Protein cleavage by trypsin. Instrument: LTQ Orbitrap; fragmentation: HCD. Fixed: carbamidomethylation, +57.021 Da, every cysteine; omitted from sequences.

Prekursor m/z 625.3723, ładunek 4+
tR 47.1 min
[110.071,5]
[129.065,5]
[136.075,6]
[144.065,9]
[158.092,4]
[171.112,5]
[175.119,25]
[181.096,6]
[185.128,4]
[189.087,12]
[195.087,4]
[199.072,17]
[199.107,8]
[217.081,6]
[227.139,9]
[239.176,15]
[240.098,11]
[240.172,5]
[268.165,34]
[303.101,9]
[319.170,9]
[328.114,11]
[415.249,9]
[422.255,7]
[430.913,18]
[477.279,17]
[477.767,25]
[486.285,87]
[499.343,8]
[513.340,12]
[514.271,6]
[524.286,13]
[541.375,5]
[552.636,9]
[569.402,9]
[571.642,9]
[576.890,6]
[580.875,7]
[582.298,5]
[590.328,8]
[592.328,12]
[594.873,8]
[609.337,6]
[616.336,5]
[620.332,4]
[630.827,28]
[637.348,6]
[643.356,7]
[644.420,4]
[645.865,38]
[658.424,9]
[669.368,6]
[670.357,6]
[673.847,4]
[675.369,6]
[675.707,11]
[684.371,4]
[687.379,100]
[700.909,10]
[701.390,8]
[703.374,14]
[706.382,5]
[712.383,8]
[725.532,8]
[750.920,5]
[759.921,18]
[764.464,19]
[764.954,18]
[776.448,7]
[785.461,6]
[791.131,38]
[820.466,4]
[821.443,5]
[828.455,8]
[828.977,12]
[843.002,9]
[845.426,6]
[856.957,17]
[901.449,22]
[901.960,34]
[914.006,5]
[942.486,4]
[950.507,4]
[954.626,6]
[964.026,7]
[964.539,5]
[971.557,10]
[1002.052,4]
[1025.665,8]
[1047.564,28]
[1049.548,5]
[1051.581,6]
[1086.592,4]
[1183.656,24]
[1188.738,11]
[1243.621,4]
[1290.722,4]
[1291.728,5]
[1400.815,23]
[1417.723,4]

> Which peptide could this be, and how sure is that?
[Dimethyl]-VK[Dimethyl]IVTVK[Dimethyl]TQAYPDQK[Dimethyl]PGTSGLR (confidence 0.90)

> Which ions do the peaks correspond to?
175.119 y1 | 590.328 y6 | 687.379 y7 | 422.255 y8^2+ | 971.557 y9 | 486.285 y9^2+ | 1086.592 y10 | 1183.656 y11 | 592.328 y11^2+ | 673.847 y12^2+ | 1417.723 y13 | 1002.052 y18^2+ | 1051.581 y19^2+ | 701.390 y19^3+ | 791.131 y21^3+ | 541.375 b9^2+ | 576.890 b10^2+ | 658.424 b11^2+ | 764.464 b13^2+ | 158.092 y1-NH3 | 669.368 y7-H2O | 670.357 y7-NH3 | 477.279 y9-H2O^2+ | 477.767 y9-NH3^2+ | 136.075 immonium Y